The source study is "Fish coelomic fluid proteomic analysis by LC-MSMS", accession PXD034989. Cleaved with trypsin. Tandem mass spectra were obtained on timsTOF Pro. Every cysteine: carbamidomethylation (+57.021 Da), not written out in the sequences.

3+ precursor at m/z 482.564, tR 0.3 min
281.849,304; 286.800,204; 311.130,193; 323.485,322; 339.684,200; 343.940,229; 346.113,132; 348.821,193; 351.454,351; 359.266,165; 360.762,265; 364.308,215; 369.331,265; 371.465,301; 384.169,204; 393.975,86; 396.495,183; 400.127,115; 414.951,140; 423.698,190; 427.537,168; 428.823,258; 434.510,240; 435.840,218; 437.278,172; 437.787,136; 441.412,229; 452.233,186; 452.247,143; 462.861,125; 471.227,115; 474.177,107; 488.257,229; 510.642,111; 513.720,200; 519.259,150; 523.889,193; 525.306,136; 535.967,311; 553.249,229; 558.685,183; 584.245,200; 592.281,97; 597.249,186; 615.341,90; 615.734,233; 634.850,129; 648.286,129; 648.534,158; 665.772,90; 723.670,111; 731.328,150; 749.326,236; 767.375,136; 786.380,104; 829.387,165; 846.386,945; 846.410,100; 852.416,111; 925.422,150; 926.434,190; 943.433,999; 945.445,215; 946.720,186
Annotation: 488.257 (y4), 648.286 (y5), 749.326 (y6), 846.386 (y7), 423.698 (y7++), 943.433 (y8), 471.227 (y4-NH3), 731.328 (y6-H2O), 925.422 (y8-H2O), 592.281 (y10-NH3++), 452.247 (internal-EKPP), 474.177 (internal-CQGQ), 584.245 (internal-PPTCQ)
Best match: GTSEKPPTCQGQR - highly likely
Calculated mass: 1444.6729 Da
Intensity explained: 28%
Bond coverage: 5 of 12
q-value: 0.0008
Observed mass: 1444.670 Da
Residues the ladder does not order: G1-K5, Q10-R13